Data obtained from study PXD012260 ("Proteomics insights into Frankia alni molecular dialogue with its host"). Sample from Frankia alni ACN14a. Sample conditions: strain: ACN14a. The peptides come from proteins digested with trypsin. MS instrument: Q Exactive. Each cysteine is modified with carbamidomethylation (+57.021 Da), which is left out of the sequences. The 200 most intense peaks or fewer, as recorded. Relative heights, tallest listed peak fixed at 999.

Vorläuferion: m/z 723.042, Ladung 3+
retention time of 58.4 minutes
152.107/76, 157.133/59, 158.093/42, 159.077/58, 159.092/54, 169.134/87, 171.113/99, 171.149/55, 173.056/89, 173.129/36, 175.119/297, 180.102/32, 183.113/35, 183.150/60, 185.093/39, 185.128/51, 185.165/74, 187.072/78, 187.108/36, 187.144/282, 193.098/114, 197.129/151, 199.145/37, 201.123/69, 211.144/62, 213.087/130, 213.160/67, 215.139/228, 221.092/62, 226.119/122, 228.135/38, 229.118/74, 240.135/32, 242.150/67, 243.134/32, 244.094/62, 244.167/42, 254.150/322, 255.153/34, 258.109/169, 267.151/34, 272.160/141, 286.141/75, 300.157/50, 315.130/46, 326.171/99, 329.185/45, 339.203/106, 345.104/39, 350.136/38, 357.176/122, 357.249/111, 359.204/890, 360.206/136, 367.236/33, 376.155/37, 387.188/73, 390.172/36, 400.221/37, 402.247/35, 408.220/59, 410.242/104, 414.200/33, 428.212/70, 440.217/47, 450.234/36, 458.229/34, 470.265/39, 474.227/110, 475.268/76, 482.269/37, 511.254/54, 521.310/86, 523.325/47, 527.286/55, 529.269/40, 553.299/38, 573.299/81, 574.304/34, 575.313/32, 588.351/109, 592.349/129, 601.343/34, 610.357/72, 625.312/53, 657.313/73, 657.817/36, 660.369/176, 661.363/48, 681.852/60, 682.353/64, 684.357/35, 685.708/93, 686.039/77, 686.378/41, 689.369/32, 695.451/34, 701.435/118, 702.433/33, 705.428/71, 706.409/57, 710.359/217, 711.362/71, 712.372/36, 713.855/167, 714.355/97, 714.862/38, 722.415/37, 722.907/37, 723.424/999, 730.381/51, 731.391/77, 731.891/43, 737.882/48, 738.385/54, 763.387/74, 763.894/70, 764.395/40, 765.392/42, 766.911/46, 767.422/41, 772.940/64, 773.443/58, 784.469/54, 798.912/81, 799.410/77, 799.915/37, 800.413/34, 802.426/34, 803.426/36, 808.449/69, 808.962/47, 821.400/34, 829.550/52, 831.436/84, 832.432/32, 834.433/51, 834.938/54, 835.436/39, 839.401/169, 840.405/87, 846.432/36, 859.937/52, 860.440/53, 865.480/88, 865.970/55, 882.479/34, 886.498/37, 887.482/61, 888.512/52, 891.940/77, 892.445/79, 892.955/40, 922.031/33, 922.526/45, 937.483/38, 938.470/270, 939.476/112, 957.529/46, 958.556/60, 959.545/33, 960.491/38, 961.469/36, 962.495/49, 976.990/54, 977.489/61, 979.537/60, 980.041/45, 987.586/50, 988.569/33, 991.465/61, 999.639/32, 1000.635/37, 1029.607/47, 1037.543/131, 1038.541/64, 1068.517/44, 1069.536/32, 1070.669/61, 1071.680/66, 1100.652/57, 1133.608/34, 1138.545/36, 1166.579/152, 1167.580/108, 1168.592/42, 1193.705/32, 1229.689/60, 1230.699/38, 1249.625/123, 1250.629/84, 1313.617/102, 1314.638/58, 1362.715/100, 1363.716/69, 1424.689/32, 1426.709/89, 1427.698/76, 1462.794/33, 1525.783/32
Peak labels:
175.119	y1 +R
359.204	y3 +PS
474.227	y4 +D
573.299	y5 +V
710.359	y6 +H
839.401	y7 +E
938.470	y8 +V
1037.543	y9 +V
1166.579	y10 +E
1313.617	y11 +M(+15.99)
657.313	y11++
1426.709	y12 +L
713.855	y12++
1525.783	y13 +V
763.387	y13++
798.912	y14++ +A
834.433	y15++ +A
891.940	y16++ +D
976.990	y18++ +GL
215.139	b2 +LT
272.160	b3 +G
158.093	y1-NH3
821.400	y7-H2O
1249.625	y11-CH4SO
625.312	y11-CH4SO++
681.852	y12-CH4SO++
731.391	y13-CH4SO++
766.911	y14-CH4SO++
802.426	y15-CH4SO++
859.937	y16-CH4SO++
197.129	b2-H2O
254.150	b3-H2O
367.236	b4-H2O
553.299	b6-H2O
187.144	a2
244.167	a3
159.077	internal TG
171.113	internal GL
171.149	internal VV-CO
185.093	internal PS
185.165	internal VL-CO
187.072	internal DA
199.145	internal VV
201.123	internal LD-CO
213.087	internal DP
213.160	internal VL
229.118	internal LD
242.150	internal AAV
258.109	internal DAA
286.141	internal GLD
300.157	internal LDA
357.176	internal GLDA
376.155	internal M(+15.99)EV
387.188	internal TGLD
390.172	internal LM(+15.99)E
255.153	b3-H2O iso1
360.206	y3 iso1
574.304	y5 iso1
657.817	y11++ iso1
682.353	y12-CH4SO++ iso1
711.362	y6 iso1
712.372	y6 iso2
714.355	y12++ iso1
714.862	y12++ iso2
731.891	y13-CH4SO++ iso1
763.894	y13++ iso1
764.395	y13++ iso2
799.410	y14++ iso1
799.915	y14++ iso2
800.413	y14++ iso3
834.938	y15++ iso1
835.436	y15++ iso2
840.405	y7 iso1
860.440	y16-CH4SO++ iso1
892.445	y16++ iso1
939.476	y8 iso1
977.489	y18++ iso1
1038.541	y9 iso1
1167.580	y10 iso1
1168.592	y10 iso2
1250.629	y11-CH4SO iso1
Top candidate: LTGLDAAVLM(+15.99)EVVEHVDPSR
Estimated confidence: 99%
Modified residues: oxidation on M10; Theoretical neutral mass: 2166.0991 Da; Bond coverage: 17 of 19; Protein match: Small RNA 2'-O-methyltransferase (FRAAL0279, Q0RTY9); Protein's organism: Frankia alni; Stretches of unproven order: L1-T2, P18-S19